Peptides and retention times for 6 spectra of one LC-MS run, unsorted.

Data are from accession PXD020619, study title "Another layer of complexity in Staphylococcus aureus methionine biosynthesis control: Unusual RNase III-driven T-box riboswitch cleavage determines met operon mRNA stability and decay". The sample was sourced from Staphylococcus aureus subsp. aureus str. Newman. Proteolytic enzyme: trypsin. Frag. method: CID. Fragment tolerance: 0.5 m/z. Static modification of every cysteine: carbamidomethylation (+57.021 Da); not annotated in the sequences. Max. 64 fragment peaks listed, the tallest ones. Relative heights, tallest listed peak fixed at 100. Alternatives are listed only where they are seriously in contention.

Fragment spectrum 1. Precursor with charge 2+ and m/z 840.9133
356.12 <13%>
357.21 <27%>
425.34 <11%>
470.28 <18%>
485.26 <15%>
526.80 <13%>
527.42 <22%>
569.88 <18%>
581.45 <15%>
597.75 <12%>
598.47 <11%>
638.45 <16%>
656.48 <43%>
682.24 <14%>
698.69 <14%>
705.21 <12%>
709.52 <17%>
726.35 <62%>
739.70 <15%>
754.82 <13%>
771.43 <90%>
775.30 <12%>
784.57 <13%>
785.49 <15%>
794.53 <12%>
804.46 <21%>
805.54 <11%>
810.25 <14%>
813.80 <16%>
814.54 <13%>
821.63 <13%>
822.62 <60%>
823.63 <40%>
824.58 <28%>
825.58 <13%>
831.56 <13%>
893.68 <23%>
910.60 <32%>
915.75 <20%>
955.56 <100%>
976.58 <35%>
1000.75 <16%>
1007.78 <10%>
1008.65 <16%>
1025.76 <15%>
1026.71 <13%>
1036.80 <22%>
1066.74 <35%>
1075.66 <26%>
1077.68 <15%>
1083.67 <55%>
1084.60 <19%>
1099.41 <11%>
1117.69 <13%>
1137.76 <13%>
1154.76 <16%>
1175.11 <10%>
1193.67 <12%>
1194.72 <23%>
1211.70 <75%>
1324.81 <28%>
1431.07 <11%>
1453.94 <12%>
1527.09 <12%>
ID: INELQQLADENEEK[Label:13C(6)15N(2)] 99%
Peak assignments: y8 = 955.56, y6 = 771.43, y10 = 1211.70, b6 = 726.35, b7-NH3 = 822.62, y9 = 1083.67, y5 = 656.48, b7-NH3 13C = 823.63, b8 = 910.60, y11 = 1324.81, b3 = 357.21, b8-NH3 = 893.68, y10-NH3 = 1194.72, y4 = 527.42, y9 13C = 1084.60, b4 = 470.28, b6-NH3 = 709.52, b9-NH3 = 1008.65, y5-H2O = 638.45, b10 = 1154.76, b5-NH3 = 581.45, b9 = 1025.76, y13++ = 784.57, b7-H2O = 821.63, b10-NH3 = 1137.76, y12 = 1453.94, y10-H2O = 1193.67, b5 = 598.47
RT (min): 80.7

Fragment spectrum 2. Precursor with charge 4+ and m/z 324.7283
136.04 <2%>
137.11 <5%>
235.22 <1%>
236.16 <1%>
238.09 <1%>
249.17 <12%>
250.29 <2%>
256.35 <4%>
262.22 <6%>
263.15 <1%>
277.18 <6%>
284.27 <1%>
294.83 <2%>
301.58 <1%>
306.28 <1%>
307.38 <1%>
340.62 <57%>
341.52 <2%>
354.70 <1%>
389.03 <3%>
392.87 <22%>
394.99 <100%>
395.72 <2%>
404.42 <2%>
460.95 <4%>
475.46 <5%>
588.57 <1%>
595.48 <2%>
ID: LYVK[Label:13C(6)15N(2)]PVLALK[Label:13C(6)15N(2)]K[Label:13C(6)15N(2)] 99%
Peak assignments: y10+++ = 394.99, y9+++ = 340.62, y7++ = 392.87, a2 = 249.17, b2 = 277.18, y4 = 475.46, y1-H2O = 137.11, y8++ = 460.95, y3 = 404.42, immonium Y = 136.04
RT (min): 51.6

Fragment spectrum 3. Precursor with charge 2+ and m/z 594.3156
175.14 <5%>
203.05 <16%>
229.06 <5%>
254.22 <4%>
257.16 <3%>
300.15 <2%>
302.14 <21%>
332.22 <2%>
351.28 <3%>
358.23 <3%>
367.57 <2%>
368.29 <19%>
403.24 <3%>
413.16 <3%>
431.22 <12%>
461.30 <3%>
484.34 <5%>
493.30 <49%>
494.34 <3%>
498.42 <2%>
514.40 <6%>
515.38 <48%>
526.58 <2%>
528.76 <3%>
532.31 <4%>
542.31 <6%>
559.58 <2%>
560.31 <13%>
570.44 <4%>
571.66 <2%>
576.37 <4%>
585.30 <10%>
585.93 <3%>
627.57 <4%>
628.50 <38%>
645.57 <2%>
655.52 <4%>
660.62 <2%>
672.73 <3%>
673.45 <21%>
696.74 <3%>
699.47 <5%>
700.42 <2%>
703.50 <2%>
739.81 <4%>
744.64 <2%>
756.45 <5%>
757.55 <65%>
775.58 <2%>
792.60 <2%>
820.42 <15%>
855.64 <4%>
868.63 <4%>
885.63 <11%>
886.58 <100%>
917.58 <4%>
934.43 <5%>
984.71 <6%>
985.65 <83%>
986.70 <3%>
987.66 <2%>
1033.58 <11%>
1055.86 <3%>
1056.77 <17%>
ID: MAVEEIFNVK[Label:13C(6)15N(2)] 99%
Peak assignments: y7 = 886.58, y8 = 985.65, y6 = 757.55, y8++ = 493.30, y4 = 515.38, y5 = 628.50, b3 = 302.14, b6 = 673.45, y3 = 368.29, y9 = 1056.77, b2 = 203.05, b7 = 820.42, b5 = 560.31, b4 = 431.22, b9 = 1033.58, precursor-H2O++ = 585.30, b5-H2O = 542.31, b8 = 934.43, a2 = 175.14, y2 = 254.22, b6-H2O = 655.52, a5 = 532.31, y7-H2O = 868.63, b8-NH3 = 917.58, a4 = 403.24, y3-NH3 = 351.28, y8 13C = 986.70, y4-NH3 = 498.42
RT (min): 102.4

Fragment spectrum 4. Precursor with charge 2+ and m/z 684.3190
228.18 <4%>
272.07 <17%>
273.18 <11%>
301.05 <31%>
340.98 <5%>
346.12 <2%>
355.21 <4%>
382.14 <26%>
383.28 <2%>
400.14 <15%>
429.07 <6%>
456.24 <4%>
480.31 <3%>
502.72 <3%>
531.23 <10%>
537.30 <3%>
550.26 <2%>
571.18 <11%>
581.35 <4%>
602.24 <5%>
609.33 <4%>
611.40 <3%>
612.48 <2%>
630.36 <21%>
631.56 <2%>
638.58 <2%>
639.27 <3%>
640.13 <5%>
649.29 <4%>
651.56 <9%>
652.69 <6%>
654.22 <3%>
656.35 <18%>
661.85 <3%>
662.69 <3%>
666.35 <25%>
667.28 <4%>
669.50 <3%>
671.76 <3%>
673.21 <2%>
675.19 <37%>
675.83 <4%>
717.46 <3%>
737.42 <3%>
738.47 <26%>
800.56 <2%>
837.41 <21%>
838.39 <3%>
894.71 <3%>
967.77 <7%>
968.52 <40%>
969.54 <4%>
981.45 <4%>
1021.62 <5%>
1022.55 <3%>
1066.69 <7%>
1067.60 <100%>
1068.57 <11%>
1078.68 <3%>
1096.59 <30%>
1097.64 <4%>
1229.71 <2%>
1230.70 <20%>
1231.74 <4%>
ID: HYVMVSTYDSR[Label:13C(6)15N(4)] 99%
Peak assignments: y9 = 1067.60, y8 = 968.52, precursor-H2O++ = 675.19, b2 = 301.05, b9 = 1096.59, y6 = 738.47, b3-H2O = 382.14, b5 = 630.36, y7 = 837.41, y10 = 1230.70, y2 = 272.07, b3 = 400.14, y9 13C = 1068.57, b4 = 531.23, y5 = 651.56, b8 = 981.45, y8 13C = 969.54, y10 13C = 1231.74, b9 13C = 1097.64, b6 = 717.46, b9-H2O = 1078.68, y7 13C = 838.39, y4 = 550.26, b3-H2O 13C = 383.28, b7-H2O = 800.56
RT (min): 49.2

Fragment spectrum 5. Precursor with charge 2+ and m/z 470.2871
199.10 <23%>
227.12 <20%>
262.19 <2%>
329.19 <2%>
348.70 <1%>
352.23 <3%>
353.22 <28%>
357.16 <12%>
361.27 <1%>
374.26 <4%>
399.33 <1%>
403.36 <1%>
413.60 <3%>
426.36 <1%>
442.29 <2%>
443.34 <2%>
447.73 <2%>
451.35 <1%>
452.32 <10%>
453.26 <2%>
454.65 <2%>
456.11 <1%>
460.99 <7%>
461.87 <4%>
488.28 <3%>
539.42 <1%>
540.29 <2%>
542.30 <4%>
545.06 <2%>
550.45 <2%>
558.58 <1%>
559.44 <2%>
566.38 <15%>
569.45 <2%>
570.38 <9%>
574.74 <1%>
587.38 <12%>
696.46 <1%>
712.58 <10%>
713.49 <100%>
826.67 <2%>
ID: LIFNVPAR[Label:13C(6)15N(4)] 99%
Peak assignments: y6 = 713.49, y3 = 353.22, a2 = 199.10, b2 = 227.12, y5 = 566.38, b5 = 587.38, y6++ or b3-NH3 = 357.16, y4 = 452.32, b5-NH3 = 570.38, b3 = 374.26, b4 = 488.28, a5 = 559.44, y4 13C = 453.26
RT (min): 79.3

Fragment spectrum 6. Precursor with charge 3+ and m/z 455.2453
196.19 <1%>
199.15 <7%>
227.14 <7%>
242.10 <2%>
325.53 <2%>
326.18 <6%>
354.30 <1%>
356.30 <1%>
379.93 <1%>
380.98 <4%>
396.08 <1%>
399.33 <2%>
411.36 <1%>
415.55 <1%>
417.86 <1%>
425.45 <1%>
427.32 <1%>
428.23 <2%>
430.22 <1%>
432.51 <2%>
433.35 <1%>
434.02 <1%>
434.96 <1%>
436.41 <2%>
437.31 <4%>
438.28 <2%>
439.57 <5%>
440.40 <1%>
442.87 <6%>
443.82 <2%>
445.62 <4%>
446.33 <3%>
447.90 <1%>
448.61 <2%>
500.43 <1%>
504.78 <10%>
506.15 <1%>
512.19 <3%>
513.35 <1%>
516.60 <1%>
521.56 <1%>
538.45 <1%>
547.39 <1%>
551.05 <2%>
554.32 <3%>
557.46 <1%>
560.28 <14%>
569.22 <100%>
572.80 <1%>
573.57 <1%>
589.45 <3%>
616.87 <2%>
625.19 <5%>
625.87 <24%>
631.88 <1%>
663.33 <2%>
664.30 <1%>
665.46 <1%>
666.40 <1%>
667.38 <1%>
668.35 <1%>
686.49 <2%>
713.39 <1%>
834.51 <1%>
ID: ILELEDSK[Label:13C(6)15N(2)]ENR[Label:13C(6)15N(4)] 99%
Peak assignments: y9++ = 569.22, y10++ = 625.87, y9-H2O++ = 560.28, y8++ = 504.78, b2 = 227.14, a2 = 199.15, y5++ = 326.18
RT (min): 50.3